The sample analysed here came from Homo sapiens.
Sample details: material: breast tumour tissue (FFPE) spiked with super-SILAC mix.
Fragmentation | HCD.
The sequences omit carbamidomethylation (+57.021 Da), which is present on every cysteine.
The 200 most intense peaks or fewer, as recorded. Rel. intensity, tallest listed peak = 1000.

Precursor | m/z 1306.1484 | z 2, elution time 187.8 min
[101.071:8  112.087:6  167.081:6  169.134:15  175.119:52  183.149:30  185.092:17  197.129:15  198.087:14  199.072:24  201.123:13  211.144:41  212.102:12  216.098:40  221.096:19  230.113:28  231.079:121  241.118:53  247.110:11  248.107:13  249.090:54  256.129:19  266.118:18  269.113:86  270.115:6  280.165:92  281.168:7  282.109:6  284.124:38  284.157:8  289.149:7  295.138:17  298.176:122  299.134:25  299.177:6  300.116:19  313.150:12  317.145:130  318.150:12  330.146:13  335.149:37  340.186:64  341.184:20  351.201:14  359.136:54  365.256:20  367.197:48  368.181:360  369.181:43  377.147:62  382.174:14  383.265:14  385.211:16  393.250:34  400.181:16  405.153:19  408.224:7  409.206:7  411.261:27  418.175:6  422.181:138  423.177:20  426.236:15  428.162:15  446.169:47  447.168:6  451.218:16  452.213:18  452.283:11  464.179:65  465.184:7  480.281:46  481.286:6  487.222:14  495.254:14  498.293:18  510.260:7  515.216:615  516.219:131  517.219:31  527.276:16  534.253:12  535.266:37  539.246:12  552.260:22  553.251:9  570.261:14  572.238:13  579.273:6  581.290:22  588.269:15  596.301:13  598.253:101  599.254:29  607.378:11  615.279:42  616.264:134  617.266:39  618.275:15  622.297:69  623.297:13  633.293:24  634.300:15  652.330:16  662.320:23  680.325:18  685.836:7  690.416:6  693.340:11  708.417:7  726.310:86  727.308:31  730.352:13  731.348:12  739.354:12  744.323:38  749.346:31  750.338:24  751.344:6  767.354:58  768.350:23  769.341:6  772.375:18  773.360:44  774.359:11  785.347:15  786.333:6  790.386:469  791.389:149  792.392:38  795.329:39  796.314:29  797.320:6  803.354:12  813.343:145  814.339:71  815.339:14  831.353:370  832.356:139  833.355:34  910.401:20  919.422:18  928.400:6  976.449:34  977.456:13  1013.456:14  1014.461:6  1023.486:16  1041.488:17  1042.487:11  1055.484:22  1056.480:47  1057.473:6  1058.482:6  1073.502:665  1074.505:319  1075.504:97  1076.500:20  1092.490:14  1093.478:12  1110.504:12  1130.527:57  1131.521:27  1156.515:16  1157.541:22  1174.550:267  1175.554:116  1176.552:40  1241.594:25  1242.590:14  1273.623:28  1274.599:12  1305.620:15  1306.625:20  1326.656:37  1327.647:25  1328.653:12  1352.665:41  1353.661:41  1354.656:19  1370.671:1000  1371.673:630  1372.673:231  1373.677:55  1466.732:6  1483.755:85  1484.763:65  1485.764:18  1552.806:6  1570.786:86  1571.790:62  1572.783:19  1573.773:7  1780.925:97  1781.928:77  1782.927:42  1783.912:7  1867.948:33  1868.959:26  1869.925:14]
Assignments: y1 +R 175.119, y2 +C 335.149, y3 +S 422.181, y4 +I 535.266, y5 +S 622.297, y6 +A 693.340, y7 +P 790.386, y8 +E 919.422, y9 +G 976.449, y10 +P 1073.502, y11 +T 1174.550, y12 +V 1273.623, y13 +P 1370.671, y13^2 685.836, y14 +L 1483.755, y15 +S 1570.786, y17 +PL 1780.925, y3-17 405.153, y7-18 772.375, y7-17 773.360, y10-18 1055.484, y10-17 1056.480, y13-18 1352.665, y14-17 1466.732, internal PV-28 169.134, internal PL-28 183.149, internal PV 197.129, internal LS 201.123, internal PL 211.144, internal TQ-18 212.102, internal TQ 230.113, internal TPG 256.129, internal PLS-18 280.165, internal PGE 284.124, internal PLS 298.176, internal PLSL 411.261, internal PGEPA 452.213, internal PGEPAS 539.246, internal PVTPGE 581.290, internal PLSLPV 607.378, immonium Q 101.071, immonium R-17 112.087, internal PLS-18 iso1 281.168, internal PLS iso1 299.177, y5 iso1 623.297, y7-17 iso1 774.359, y7 iso1 791.389, y7 iso2 792.392, y9 iso1 977.456, y10 iso1 1074.505, y10 iso2 1075.504, y10 iso3 1076.500, y11 iso1 1175.554, y11 iso2 1176.552, y13-18 iso1 1353.661, y13-18 iso2 1354.656, y13 iso1 1371.673, y13 iso2 1372.673, y13 iso3 1373.677, y14 iso1 1484.763, y14 iso2 1485.764, y15 iso1 1571.790, y15 iso2 1572.783, y15 iso3 1573.773, y17 iso1 1781.928, y17 iso2 1782.927
Putative peptide: (ac)-DIVMTQTPLSLPVTPGEPASISCR, probability 90%
PTMs: acetylation on the N-terminus; Calculated monoisotopic mass: 2610.3033 Da; Observed mass: 2610.282 Da; Stretches of unproven order: D1-T7, P8-L9